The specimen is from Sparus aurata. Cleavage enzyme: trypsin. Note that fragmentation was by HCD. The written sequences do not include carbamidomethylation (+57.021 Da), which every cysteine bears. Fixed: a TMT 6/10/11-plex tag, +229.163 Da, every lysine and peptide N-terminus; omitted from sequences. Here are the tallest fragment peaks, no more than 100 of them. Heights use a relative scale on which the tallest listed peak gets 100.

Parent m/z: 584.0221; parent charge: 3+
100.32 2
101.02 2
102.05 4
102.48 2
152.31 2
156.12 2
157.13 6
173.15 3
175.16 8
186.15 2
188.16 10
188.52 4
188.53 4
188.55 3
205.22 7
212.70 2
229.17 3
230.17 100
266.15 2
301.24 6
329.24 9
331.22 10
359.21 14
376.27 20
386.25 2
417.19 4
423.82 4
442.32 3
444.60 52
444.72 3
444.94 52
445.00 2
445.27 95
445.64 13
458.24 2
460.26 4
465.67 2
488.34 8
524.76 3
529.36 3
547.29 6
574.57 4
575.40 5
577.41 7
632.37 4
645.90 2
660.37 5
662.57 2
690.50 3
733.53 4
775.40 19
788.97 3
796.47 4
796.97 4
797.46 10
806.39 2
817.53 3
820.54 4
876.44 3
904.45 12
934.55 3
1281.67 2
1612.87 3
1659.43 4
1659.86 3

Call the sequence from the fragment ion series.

The precursor ion (m/z 584.0221, charge 3+) has a neutral mass of 1749.044 Da.

b ladder from the N-terminus, baseline proton = 1.007:
b1 359.21: +358.20 = E with the terminal +229.16
b2 460.26: +101.05 = T
b3 547.29: +87.03 = S
b4 660.37: +113.08 = L/I
b5 775.40: +115.03 = D
b6 904.45: +129.05 = E
End of the b ladder to MH+ - H2O: 827.59 = a gap, not read here

Putting the steps together: ETSLDE<827.59>. This is not a full sequence. L = Leu or Ile.

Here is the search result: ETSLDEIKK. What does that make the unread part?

The gap of 827.59 is IK[TMT6plex]K[TMT6plex], calculated 827.600.
The whole peptide comes to 1749.049 Da, against 1749.044 measured.

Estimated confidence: secure
Fragment annotation: [(376.27, "y1"), (733.53, "y2"), (423.82, "y3(2+)"), (488.34, "y4(2+)"), (645.90, "y7(2+)"), (359.21, "b1"), (460.26, "b2"), (547.29, "b3"), (660.37, "b4"), (775.40, "b5"), (904.45, "b6"), (331.22, "a1"), (632.37, "a4"), (876.44, "a6"), (102.05, "Imm-E"), (230.17, "cleaved tag")]